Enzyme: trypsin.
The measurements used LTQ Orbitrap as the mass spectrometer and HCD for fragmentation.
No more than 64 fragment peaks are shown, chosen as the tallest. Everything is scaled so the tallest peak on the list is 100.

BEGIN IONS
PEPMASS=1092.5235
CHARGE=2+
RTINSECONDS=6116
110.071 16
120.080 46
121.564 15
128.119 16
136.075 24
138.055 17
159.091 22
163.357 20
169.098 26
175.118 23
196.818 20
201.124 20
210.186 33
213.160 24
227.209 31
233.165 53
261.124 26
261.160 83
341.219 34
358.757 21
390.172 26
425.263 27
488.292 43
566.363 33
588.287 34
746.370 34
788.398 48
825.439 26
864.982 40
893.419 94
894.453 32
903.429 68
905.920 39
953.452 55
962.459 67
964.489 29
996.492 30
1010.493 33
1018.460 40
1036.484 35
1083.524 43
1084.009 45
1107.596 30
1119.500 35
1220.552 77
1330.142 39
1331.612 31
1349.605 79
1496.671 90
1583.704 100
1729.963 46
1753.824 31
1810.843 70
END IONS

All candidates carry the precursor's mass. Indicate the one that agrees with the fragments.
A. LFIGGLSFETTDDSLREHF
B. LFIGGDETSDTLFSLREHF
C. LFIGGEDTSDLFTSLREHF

Candidate A: LFIGGLSFETTDDSLREHF.

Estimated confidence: very likely
Fragment matches:
110.071,immonium H
120.080,immonium F
201.124,internal-LS
233.165,a2
261.160,b2
341.219,internal-IGGL
488.292,b5
588.287,y4
788.398,y6
903.429,y7
905.920,y16++
953.452,y17-H2O++
962.459,y17++
1018.460,y8
1083.524,parent-H2O++
1084.009,parent-NH3++
1119.500,y9
1220.552,y10
1331.612,y11-H2O
1349.605,y11
1496.671,y12
1583.704,y13
1753.824,y15
1810.843,y16